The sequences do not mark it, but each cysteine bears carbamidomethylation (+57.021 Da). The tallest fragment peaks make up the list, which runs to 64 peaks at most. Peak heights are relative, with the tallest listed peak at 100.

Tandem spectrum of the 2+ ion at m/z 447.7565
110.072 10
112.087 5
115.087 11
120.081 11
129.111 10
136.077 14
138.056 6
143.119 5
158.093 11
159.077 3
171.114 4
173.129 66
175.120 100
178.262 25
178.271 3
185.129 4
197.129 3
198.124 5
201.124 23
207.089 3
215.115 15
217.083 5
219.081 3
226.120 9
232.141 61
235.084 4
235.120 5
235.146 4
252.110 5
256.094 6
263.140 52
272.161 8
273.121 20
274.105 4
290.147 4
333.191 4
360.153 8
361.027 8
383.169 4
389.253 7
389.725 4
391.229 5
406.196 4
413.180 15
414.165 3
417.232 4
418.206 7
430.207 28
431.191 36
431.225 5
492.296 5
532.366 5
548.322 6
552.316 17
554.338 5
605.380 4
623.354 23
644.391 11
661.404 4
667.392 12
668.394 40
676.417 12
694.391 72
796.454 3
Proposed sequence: SLAAYLTR
Certainty: 0.98
Molecular formula: C40H67N11O12 | Explained intensity: 39% | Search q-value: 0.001 | Order taken from the database: S1-L2, L6-T7
Explained peaks: 112.09 imm. R-NH3, 136.08 imm. Y, 158.09 y1-NH3, 173.13 a2, 175.12 y1, 201.12 b2, 272.16 b3, 389.25 y3, 552.32 y4, 623.35 y5, 694.39 y6

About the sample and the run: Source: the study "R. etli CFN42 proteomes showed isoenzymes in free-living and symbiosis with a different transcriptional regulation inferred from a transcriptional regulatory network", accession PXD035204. The analysed material came from Rhizobium etli CFN 42. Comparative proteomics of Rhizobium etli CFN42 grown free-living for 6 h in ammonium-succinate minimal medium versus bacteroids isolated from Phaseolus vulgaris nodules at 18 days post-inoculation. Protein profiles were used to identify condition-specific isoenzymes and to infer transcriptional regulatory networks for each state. Conditions of this sample: strain: CFN42; material: bacteroids from root nodules; setting: symbiosis with Phaseolus vulgaris; time: 18 days post-inoculation. Digested with trypsin. The instrument in this experiment was LTQ; ions were fragmented by HCD.